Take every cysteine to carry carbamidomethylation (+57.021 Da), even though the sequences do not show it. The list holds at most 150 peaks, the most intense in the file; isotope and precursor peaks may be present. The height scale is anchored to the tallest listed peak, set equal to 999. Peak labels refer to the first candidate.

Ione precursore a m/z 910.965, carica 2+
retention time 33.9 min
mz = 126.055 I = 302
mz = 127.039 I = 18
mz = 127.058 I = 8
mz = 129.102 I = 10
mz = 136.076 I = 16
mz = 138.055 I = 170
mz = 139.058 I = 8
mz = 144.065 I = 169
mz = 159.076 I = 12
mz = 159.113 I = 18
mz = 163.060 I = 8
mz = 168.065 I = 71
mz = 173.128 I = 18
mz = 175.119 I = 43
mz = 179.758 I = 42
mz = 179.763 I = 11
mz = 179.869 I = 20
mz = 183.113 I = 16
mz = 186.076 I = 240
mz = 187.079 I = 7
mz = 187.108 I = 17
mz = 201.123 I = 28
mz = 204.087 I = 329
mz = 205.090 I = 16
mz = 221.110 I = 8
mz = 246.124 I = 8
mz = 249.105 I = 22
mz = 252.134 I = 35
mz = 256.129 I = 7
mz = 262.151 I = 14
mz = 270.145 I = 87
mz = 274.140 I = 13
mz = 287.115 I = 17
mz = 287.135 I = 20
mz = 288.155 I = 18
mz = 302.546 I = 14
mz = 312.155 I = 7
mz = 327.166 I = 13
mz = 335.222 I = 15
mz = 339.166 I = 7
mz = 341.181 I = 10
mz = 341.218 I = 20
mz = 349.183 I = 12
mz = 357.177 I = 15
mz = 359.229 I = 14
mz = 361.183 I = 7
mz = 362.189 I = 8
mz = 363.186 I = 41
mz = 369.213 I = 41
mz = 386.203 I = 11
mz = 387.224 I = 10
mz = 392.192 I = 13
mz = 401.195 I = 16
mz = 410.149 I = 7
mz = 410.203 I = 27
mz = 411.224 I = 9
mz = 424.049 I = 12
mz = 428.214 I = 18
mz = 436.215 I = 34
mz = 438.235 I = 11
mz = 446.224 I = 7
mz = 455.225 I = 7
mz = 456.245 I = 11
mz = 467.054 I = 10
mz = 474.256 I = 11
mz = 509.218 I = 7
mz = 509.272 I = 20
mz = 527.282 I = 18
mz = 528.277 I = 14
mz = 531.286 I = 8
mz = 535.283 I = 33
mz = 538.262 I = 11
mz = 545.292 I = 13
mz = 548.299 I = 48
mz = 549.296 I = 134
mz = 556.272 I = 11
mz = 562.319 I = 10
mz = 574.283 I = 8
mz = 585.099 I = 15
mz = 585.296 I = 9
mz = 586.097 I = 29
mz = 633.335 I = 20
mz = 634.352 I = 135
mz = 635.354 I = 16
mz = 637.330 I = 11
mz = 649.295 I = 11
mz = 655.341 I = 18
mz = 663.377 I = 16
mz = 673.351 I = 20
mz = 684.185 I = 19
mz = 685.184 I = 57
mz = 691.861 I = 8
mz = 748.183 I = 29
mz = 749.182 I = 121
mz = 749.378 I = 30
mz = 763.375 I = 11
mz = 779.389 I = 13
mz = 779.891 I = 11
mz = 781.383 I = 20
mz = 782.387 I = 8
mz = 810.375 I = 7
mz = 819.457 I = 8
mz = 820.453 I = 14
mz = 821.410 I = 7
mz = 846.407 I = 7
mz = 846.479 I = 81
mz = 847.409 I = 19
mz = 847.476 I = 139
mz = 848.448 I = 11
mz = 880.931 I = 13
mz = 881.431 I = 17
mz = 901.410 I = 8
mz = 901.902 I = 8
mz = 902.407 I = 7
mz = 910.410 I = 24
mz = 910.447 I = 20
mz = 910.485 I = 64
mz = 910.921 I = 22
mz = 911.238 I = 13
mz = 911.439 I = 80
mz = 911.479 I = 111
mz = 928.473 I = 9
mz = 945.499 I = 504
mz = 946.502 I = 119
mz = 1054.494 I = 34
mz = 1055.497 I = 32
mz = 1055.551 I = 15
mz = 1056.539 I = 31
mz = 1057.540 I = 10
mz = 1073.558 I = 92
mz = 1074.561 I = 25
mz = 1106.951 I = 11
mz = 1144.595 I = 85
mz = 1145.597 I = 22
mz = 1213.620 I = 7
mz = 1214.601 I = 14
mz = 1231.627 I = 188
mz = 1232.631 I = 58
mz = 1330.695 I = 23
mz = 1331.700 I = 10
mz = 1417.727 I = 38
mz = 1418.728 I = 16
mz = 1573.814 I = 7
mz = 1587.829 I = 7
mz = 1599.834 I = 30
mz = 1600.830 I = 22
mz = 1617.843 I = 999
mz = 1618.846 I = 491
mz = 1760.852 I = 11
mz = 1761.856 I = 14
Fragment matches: 175.119 y1, 262.151 y2, 349.183 y3, 436.215 y4, 535.283 y5, 634.352 y6, 749.378 y7, 848.448 y8, 945.499 y9, 1073.558 y10, 1144.595 y11, 1231.627 y12, 1330.695 y13, 1417.727 y14, 201.123 b2, 288.155 b3, 474.256 b5, 545.292 b6, 673.351 b7, 1055.551 y10-H2O, 1056.539 y10-NH3, 528.277 y10-H2O++, 1214.601 y12-NH3, 183.113 b2-H2O, 270.145 b3-H2O, 369.213 b4-H2O, 456.245 b5-H2O, 527.282 b6-H2O, 655.341 b7-H2O, 173.128 a2, 138.055 HexNAc fragment oxonium, 144.065 HexNAc fragment oxonium, 168.065 HexNAc-2H2O oxonium, 186.076 HexNAc-H2O oxonium, 204.087 HexNAc oxonium, 1617.843 Y0, 159.076 internal SA, 159.113 internal SV-CO, 187.108 internal SV, 256.129 internal SVS-H2O, 274.140 internal SVS, 287.135 internal SAQ, 312.155 internal PVD, 386.203 internal VSAQ, 411.224 internal PVDV, 139.058 HexNAc fragment oxonium M+1, 187.079 HexNAc-H2O oxonium M+1, 205.090 HexNAc oxonium M+1, 635.354 y6 M+1, 946.502 y9 M+1, 1057.540 y10-NH3 M+1, 1074.561 y10 M+1, 1145.597 y11 M+1, 1232.631 y12 M+1, 1331.700 y13 M+1, 1418.728 y14 M+1, 1618.846 Y0 M+1
Likeliest peptide: VTSVSAQPVDVVSSSR with O-linked sugar of composition HexNAc1 (+203.079 Da) (unlocalised)
Conf.: high
Neutral mass: 1819.915 Da

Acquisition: The sample derives from Arabidopsis thaliana. The study tests whether the O-GlcNAc transferase homolog SECRET AGENT (SEC) is a major contributor to protein O-GlcNAcylation in Arabidopsis. Wild-type and sec-5 mutant seedlings were metabolically labelled with 14N or 15N (SILIA), mixed, enriched for glycopeptides, fractionated and quantified at MS1 (DDA) and MS2 (PRM) levels. Experimental condition: strain: Col-0; material: whole seedlings; time: 14 days growth; medium: Hoagland nitrogen-free medium with KNO3 (14N) or K15NO3 (15N); extract: LWAC O-GlcNAc glycopeptide enrichment, high-pH reverse-phase fraction; mixed conditions: wild type and sec-5 mutant (14N/15N label swap replicates F2 or R1). The protease used was trypsin. Tandem mass spectra were obtained on Q Exactive HF by means of HCD fragmentation.